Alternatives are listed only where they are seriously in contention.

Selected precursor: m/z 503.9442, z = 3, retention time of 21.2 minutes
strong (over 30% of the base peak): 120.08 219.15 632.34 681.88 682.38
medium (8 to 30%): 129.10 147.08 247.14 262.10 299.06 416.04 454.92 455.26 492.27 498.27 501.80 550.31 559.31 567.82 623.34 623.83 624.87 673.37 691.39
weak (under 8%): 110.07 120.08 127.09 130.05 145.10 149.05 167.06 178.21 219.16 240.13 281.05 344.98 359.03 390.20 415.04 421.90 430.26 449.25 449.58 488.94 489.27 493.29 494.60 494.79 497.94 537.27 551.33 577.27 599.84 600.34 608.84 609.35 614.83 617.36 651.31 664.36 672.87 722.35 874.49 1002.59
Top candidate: FVEKRKANFKDQ
Estimated confidence: 99%
Modified residues: none
Molecular formula: C68H108N20O19
Error: +0.5 ppm
Explained intensity: 70%
Backbone bonds with an ion: 9 of 11
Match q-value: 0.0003
From protein: Enoyl-CoA hydratase, mitochondrial (ECHS1, P30084)
Location: 279-290
Neutral mass: 1508.811 Da
Stretches of unproven order: K4-K6
Labelled peaks:
| m/z | ion |
|---|---|
| 120.08 | Imm-F |
| 130.05 | y1-NH3 |
| 147.08 | y1 |
| 219.15 | a2 |
| 247.14 | b2 |
| 262.10 | y2 |
| 390.20 | y3 |
| 421.90 | y10+++ |
| 430.26 | b7++ |
| 454.92 | y11+++ |
| 455.26 | y11+++ isotope |
| 497.94 | p-H2O+++ |
| 498.27 | p-NH3+++ |
| 537.27 | y4 |
| 559.31 | y9-NH3++ |
| 567.82 | y9++ |
| 623.34 | y10-H2O++ |
| 623.83 | y10-NH3++ |
| 624.87 | b10++ |
| 632.34 | y10++ |
| 651.31 | y5 |
| 672.87 | y11-H2O++ |
| 673.37 | b11-H2O++ |
| 681.88 | y11++ |
| 682.38 | b11++ |
| 722.35 | y6 |

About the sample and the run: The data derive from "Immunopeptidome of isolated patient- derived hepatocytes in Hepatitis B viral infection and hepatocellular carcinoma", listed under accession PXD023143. The biological material was derived from Homo sapiens. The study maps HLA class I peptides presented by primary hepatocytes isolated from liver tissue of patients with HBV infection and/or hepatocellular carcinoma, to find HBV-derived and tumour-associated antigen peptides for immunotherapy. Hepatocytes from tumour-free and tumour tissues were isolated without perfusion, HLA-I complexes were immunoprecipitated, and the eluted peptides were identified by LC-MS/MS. Conditions of this sample: extract: HLA-I bound peptides (immunoprecipitation). No protease digestion was performed before the peptides were measured. Data were collected with HCD fragmentation on Orbitrap Fusion Lumos.